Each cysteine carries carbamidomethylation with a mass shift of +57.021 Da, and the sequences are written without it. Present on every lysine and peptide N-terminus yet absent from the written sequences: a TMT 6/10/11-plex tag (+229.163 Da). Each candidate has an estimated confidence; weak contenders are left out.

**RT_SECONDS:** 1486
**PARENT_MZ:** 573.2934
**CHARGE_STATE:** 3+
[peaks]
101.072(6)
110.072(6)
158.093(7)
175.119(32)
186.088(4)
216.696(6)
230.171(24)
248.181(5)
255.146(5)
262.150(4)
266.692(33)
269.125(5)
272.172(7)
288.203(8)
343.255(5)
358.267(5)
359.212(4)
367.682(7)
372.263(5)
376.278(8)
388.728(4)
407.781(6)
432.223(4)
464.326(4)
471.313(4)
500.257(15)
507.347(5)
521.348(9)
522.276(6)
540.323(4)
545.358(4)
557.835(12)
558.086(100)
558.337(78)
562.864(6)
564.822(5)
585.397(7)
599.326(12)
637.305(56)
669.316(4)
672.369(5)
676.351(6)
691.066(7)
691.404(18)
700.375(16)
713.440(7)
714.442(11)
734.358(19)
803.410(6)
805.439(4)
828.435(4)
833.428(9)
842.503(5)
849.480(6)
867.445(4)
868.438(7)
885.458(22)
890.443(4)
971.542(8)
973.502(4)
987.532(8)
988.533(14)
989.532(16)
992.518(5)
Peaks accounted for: 175.119 -> y1, 272.172 -> y2, 500.257 -> y4, 599.326 -> y5, 700.375 -> y6, 828.435 -> y7, 885.458 -> y8, 359.212 -> b1, 522.276 -> b2, 637.305 -> b3, 734.358 -> b4, 833.428 -> b5, 890.443 -> b6, 158.093 -> y1-NH3, 255.146 -> y2-NH3, 867.445 -> y8-H2O, 868.438 -> y8-NH3, 101.072 -> immonium Q, 230.171 -> tag ion
Putative IDs:
1) EYDPVGQTVNNPR - high
Modified residues: only the fixed ones
Theoretical neutral mass: 1716.8634 Da
Precursor mass error: -2.9 ppm
Protein's organism: Rattus norvegicus
Precursor neutral mass: 1716.858 Da
Order not fixed by the main ion series: none

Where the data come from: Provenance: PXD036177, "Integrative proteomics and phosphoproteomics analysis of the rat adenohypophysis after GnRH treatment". Species sampled: Rattus norvegicus. Digestion was done with trypsin. Instrument: Q Exactive HF; fragmentation: HCD.